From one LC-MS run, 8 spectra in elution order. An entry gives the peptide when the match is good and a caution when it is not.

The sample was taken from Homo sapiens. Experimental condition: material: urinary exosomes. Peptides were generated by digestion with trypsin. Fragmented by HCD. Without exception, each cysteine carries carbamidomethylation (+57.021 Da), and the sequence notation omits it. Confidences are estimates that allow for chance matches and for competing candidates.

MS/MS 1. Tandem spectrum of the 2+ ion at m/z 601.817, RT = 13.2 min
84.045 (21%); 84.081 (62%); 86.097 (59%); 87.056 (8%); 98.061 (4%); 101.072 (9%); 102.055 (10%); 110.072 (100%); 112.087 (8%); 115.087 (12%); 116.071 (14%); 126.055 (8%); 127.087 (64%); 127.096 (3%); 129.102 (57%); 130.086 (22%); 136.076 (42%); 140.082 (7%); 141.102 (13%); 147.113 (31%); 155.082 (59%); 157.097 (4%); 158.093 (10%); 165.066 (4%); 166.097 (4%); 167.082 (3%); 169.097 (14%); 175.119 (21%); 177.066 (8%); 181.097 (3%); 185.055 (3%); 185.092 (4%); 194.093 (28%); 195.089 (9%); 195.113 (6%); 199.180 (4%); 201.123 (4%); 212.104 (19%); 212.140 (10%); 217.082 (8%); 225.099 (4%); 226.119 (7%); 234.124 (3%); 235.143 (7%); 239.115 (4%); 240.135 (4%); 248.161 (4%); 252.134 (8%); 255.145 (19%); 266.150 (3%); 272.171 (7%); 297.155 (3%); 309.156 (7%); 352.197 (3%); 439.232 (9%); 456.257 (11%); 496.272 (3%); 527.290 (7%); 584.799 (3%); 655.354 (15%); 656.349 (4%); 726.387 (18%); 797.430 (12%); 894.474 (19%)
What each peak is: 175.119 = y(1) +R; 272.171 = y(2) +P; 456.257 = y(4) +PS; 527.290 = y(5) +A; 655.354 = y(7) +GA; 726.387 = y(8) +A; 797.430 = y(9) +A; 894.474 = y(10) +P; 496.272 = y(11)^2 +P; 155.082 = b(2) +GP; 212.104 = b(3) +G; 309.156 = b(4) +P; 158.093 = y(1)-NH3; 255.145 = y(2)-NH3; 439.232 = y(4)-NH3; 194.093 = b(3)-H2O; 127.087 = a(2); 240.135 = int PAA; 252.134 = int PGP; 266.150 = int PPA; 297.155 = int PAAG; 112.087 = Imm-R-NH3
Rank 1: GPGPPAAGAAPSPR
Probability: 0.99
Organism: Homo sapiens
Measured neutral mass: 1201.619 Da

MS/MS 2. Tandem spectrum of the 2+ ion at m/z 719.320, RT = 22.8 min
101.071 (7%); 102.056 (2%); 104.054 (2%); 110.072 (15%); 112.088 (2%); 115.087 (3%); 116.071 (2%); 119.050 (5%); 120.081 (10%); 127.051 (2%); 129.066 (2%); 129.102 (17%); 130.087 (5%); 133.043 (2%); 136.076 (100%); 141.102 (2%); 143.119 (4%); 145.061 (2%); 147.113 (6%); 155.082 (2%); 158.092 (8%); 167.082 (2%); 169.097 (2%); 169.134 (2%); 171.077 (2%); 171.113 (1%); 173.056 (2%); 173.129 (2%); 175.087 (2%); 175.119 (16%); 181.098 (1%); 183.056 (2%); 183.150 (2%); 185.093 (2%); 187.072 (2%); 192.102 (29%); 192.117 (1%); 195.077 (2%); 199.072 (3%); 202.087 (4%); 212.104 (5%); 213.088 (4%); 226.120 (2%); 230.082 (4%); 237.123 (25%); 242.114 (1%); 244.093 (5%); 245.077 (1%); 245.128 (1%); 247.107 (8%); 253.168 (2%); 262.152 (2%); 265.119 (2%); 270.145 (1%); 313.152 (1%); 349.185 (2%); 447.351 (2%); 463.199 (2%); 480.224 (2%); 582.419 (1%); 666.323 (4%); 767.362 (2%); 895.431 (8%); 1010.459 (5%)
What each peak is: 175.119 = y(1) +R; 262.152 = y(2) +S; 349.185 = y(3) +S; 480.224 = y(4) +M; 666.323 = y(6) +SV; 767.362 = y(7) +T; 895.431 = y(9) +GA; 1010.459 = y(10) +N(+0.98); 265.119 = b(2) +YT; 158.092 = y(1)-NH3; 245.128 = y(2)-NH3; 463.199 = y(4)-NH3; 247.107 = b(2)-H2O; 237.123 = a(2); 101.071 = int GA-CO; 129.066 = int GA; 145.061 = int N(+0.98)G-CO; 173.056 = int N(+0.98)G; 244.093 = int N(+0.98)GA; 104.054 = Imm-M; 112.088 = Imm-R-NH3; 136.076 = Imm-Y
Rank 1: YTYN(+0.98)GATSVMSSR
Probability: 0.99
Organism: Homo sapiens
Measured neutral mass: 1436.625 Da

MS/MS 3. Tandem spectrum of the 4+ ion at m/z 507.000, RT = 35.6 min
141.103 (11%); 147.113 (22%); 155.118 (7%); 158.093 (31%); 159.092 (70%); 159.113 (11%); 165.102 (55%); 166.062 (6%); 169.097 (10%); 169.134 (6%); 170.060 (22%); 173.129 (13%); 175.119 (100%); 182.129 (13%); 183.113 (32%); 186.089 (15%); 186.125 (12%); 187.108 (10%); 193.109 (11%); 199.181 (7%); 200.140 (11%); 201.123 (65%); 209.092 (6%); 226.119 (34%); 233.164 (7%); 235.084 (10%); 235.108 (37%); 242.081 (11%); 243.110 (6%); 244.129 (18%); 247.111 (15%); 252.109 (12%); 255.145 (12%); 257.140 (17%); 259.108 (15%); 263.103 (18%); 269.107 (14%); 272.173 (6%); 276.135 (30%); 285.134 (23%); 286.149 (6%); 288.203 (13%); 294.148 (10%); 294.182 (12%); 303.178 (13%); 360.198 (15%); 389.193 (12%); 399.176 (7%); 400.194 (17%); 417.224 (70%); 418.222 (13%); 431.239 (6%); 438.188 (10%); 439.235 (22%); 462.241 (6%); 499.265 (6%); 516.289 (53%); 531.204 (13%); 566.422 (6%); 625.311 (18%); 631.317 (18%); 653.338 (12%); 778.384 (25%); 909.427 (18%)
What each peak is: 175.119 = y(1) +R; 303.178 = y(2) +Q; 360.198 = y(3) +G; 417.224 = y(4) +G; 516.289 = y(5) +V; 631.317 = y(6) +D; 778.384 = y(7) +F; 909.427 = y(8) +M; 276.135 = b(2) +FQ; 158.093 = y(1)-NH3; 286.149 = y(2)-NH3; 400.194 = y(4)-NH3; 499.265 = y(5)-NH3; 259.108 = b(2)-NH3; 243.110 = int GGQ; 399.176 = int NFH; 531.204 = int HMFD
Rank 1: FQVDKVNFHMFDVGGQR at M+1
Probability: 0.80
Other possibilities: FQVDKVN(+0.98)FHMFDVGGQR (0.05)
Measured neutral mass: 2023.971 Da (M+1 peak)

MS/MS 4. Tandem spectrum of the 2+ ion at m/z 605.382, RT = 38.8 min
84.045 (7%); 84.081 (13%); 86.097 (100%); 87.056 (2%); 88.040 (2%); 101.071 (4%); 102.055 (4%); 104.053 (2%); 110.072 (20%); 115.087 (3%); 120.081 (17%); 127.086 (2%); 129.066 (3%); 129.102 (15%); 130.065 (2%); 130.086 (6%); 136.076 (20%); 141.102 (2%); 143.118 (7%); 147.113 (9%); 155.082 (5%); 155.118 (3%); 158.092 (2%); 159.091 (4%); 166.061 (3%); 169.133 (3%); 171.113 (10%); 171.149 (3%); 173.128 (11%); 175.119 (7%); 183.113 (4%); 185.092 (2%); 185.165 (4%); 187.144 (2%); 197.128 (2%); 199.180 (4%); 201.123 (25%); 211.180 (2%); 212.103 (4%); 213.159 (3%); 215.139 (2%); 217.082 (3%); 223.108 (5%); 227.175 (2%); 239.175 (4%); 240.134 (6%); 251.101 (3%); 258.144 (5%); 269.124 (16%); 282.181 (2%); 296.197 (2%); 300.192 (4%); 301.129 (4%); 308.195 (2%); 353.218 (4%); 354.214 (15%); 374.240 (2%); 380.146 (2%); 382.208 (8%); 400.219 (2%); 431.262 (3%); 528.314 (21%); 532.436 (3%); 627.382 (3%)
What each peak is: 147.113 = y(1) +K; 374.240 = y(4) +GGI; 431.262 = y(5) +G; 528.314 = y(6) +P; 627.382 = y(7) +V; 171.113 = b(2) +LG; 129.102 = y(1)-H2O; 130.086 = y(1)-NH3; 300.192 = y(3)-NH3; 353.218 = b(4)-H2O; 143.118 = a(2); 212.103 = int PGG; 240.134 = int GLS-H2O; 258.144 = int GLS; 269.124 = int PGGG; 296.197 = int VVP; 382.208 = int PGGGI; 84.081 = Imm-K-NH3; 86.097 = Imm-L/I
Rank 1: LGLSLVVPGGGIK
Probability: 0.80
Measured neutral mass: 1208.749 Da

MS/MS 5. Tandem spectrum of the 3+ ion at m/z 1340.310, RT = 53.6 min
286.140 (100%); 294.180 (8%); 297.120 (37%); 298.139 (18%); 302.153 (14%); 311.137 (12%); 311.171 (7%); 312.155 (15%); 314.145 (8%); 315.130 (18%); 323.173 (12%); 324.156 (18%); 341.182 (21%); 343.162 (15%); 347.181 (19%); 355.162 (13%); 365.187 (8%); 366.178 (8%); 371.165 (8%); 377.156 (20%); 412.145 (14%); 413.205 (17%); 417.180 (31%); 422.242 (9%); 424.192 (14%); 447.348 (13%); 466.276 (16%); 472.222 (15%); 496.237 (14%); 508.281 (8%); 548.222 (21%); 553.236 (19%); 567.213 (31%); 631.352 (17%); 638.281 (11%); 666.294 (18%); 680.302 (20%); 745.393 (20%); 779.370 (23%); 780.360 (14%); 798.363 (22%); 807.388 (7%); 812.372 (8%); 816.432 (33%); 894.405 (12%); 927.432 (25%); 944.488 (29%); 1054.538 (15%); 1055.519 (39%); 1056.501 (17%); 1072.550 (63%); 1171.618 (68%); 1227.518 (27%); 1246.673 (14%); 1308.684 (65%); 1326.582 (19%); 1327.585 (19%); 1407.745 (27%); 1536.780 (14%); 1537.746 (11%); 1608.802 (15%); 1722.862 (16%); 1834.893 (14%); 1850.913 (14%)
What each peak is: 631.352 = y(5); 745.393 = y(6) +N; 816.432 = y(7) +A; 944.488 = y(8) +Q; 1072.550 = y(9) +Q; 1171.618 = y(10) +V; 1308.684 = y(11) +H; 1407.745 = y(12) +V; 1536.780 = y(13) +E; 1850.913 = y(16) +ENA; 286.140 = b(3) +DLG; 417.180 = b(4) +M; 548.222 = b(5) +M; 798.363 = b(7) +IH; 1227.518 = b(11); 1326.582 = b(12) +V; 1054.538 = y(9)-H2O; 1055.519 = y(9)-NH3; 1537.746 = y(28)-NH3^2; 780.360 = b(7)-H2O; 297.120 = int EQG-H2O; 302.153 = int LGM; 314.145 = int QAN; 315.130 = int EQG; 343.162 = int NVE; 366.178 = int EVH; 371.165 = int NQQ; 1327.585 = b(12) 13C
Rank 1: DLGMMIHEQGDVIDSIEANVENAEVHVQQANQQLSR at M+1
Probability: 0.90
Organism: Homo sapiens
Measured neutral mass: 4017.908 Da (M+1 peak)

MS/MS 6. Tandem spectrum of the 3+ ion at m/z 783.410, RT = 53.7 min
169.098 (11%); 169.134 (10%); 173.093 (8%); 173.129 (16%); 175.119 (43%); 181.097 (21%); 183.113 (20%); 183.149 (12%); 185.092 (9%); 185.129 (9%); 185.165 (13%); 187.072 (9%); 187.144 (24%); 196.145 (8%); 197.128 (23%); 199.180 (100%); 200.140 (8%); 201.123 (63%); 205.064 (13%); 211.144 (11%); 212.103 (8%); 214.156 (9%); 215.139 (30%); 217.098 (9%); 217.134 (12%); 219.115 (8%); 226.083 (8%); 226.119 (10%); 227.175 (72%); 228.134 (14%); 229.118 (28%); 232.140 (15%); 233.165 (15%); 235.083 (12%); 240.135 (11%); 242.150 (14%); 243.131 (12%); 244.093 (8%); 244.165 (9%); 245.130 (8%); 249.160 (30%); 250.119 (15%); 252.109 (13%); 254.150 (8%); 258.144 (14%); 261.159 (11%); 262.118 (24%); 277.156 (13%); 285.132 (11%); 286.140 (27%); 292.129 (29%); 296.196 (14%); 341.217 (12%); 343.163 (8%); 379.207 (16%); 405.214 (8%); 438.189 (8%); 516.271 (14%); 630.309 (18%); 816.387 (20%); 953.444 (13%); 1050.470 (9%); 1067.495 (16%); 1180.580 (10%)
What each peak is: 175.119 = y(1) +R; 232.140 = y(2) +G; 379.207 = y(3) +F; 516.271 = y(4) +H; 630.309 = y(5) +N; 816.387 = y(6) +W; 953.444 = y(7) +H; 1067.495 = y(8) +N; 1180.580 = y(9) +L; 227.175 = b(2) +LL; 1050.470 = y(8)-NH3; 199.180 = a(2); 405.214 = int LYQ; 438.189 = int NHW
Rank 1: LLLYQLFNYLNHWNHFGR
Probability: 0.99
Organism: Homo sapiens
Measured neutral mass: 2347.208 Da

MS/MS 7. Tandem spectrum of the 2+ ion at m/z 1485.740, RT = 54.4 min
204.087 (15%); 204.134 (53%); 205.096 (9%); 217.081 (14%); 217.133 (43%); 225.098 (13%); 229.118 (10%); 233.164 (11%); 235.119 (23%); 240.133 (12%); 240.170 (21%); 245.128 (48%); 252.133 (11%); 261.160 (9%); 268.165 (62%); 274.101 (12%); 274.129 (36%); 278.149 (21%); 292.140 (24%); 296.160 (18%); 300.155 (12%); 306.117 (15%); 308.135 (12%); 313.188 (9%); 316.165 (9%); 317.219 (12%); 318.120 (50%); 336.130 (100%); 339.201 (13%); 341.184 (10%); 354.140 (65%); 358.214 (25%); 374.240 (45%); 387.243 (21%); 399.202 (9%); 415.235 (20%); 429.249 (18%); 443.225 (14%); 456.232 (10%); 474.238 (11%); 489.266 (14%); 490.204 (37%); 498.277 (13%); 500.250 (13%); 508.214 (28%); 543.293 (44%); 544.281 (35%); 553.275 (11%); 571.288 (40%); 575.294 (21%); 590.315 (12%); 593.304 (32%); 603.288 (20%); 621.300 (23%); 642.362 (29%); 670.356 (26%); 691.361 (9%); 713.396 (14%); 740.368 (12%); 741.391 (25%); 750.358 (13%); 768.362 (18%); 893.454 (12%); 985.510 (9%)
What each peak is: 204.134 = y(2) +GK; 317.219 = y(3) +L; 374.240 = y(4) +G; 489.266 = y(5) +D; 590.315 = y(6) +T; 691.361 = y(7) +T; 217.081 = b(2) +ES; 354.140 = b(3) +H; 508.214 = b(5) +PG; 621.300 = b(6) +L; 768.362 = b(7) +F; 336.130 = b(3)-H2O; 490.204 = b(5)-H2O; 603.288 = b(6)-H2O; 750.358 = b(7)-H2O; 593.304 = a(6); 740.368 = a(7); 268.165 = int PGL; 274.101 = int TDG; 278.149 = int PPT-H2O; 292.140 = int HPG; 296.160 = int PPT; 300.155 = int LAD; 316.165 = int APF; 339.201 = int AVAP; 358.214 = int LFP; 415.235 = int PGLF; 429.249 = int APFL; 443.225 = int FPPT; 500.250 = int PPTFG; 571.288 = int PPTFGA
Rank 1: ESHPGLFPPTFGAVAPFLADLDTTDGLGK
Probability: 0.90
Organism: Homo sapiens
Measured neutral mass: 2969.465 Da

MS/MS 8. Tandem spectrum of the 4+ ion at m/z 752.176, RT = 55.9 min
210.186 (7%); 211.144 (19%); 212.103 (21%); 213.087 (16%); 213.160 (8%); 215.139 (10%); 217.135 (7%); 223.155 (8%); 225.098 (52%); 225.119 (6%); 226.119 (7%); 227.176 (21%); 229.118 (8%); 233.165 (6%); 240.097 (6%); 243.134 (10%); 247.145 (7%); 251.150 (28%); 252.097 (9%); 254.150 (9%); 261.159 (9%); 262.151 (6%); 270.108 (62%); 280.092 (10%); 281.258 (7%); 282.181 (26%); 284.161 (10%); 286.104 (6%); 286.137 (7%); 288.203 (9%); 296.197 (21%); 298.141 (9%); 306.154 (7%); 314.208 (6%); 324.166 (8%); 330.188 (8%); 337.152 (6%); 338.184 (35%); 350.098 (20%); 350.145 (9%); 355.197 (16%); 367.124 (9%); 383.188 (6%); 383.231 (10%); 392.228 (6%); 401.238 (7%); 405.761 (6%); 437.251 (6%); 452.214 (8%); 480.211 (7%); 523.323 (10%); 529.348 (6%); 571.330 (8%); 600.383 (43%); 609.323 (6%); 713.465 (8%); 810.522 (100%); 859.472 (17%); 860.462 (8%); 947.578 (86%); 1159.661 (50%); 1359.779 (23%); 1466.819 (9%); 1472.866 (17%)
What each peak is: 288.203 = y(2) +LR; 529.348 = y(4) +QL; 600.383 = y(5) +A; 713.465 = y(6) +I; 810.522 = y(7) +P; 405.761 = y(7)^2; 947.578 = y(8) +H; 1159.661 = y(10) +PD; 1359.779 = y(12) +SL; 1472.866 = y(13) +L; 212.103 = b(2) +NP; 571.330 = y(10)-H2O^2; 252.097 = b(3)-NH3; 367.124 = b(4)-NH3; 480.211 = b(5)-NH3; 270.108 = int PGD; 282.181 = int PIA; 296.197 = int LSL-H2O; 306.154 = int VSH-H2O; 314.208 = int LSL; 324.166 = int VSH; 338.184 = int SHL; 350.145 = int PDH; 401.238 = int SLVT; 437.251 = int LVSH; 523.323 = int PIAQL
Rank 1: NPGDLSLVTSLVSHLLSLPDHPIAQLLR
Probability: 0.90
Organism: Homo sapiens
Measured neutral mass: 3004.675 Da